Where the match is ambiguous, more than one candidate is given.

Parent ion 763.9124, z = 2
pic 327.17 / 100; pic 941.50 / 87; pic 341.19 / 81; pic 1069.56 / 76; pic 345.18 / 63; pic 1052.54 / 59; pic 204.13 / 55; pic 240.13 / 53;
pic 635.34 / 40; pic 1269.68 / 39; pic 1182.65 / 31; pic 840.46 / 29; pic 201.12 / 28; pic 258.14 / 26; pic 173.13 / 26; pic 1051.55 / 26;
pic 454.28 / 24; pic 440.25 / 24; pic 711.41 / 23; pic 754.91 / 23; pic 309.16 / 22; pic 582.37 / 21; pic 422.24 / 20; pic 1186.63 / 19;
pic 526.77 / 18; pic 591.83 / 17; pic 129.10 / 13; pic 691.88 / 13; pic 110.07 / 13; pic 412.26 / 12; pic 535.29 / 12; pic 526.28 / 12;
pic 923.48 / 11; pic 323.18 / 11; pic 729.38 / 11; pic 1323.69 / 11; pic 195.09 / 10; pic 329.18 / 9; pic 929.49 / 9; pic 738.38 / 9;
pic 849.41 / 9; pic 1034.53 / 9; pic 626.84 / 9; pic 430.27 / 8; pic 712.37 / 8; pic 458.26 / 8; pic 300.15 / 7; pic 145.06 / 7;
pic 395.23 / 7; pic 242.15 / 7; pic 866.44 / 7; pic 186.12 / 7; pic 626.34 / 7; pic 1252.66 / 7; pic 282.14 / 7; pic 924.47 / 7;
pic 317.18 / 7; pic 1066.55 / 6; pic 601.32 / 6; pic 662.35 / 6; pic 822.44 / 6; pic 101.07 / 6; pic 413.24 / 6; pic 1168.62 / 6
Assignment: GSISIQTEEKIHGK
ID confidence: almost certain
Backbone bonds with an ion: 11 of 13; Organism: Homo sapiens; Neutral mass: 1525.810 Da; Residues whose order the peaks leave open: G1-S2, G13-K14
Assignments: 204.13 y2 | 341.19 y3 | 454.28 y4 | 582.37 y5 | 711.41 y6 | 840.46 y7 | 941.50 y8 | 1069.56 y9 | 535.29 y9²⁺ | 1182.65 y10 | 591.83 y10²⁺ | 1269.68 y11 | 635.34 y11²⁺ | 691.88 y12²⁺ | 145.06 b2 | 258.14 b3 | 345.18 b4 | 458.26 b5 | 1186.63 b11 | 1323.69 b12 | 662.35 b12²⁺ | 129.10 y1-H2O | 186.12 y2-H2O | 323.18 y3-H2O | 822.44 y7-H2O | 924.47 y8-NH3 | 1051.55 y9-H2O | 1052.54 y9-NH3 | 526.28 y9-H2O²⁺ | 526.77 y9-NH3²⁺ | 1252.66 y11-NH3 | 626.34 y11-H2O²⁺ | 626.84 y11-NH3²⁺ | 240.13 b3-H2O | 327.17 b4-H2O | 440.25 b5-H2O | 1168.62 b11-H2O | 317.18 a4 | 754.91 p-H2O²⁺ | 173.13 int(SI-CO) | 195.09 int(HG) | 201.12 int(SI) | 242.15 int(IQ) | 329.18 int(SIQ) | 101.07 immonium Q | 110.07 immonium H

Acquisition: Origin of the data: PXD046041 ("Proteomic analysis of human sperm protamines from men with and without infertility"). Organism of origin: Homo sapiens. Sample conditions: material: sperm; extract: acid-extracted protamines, gel bands of protamine 1 and 2. Digestion protease: trypsin. Analysis was carried out on Orbitrap Fusion Lumos.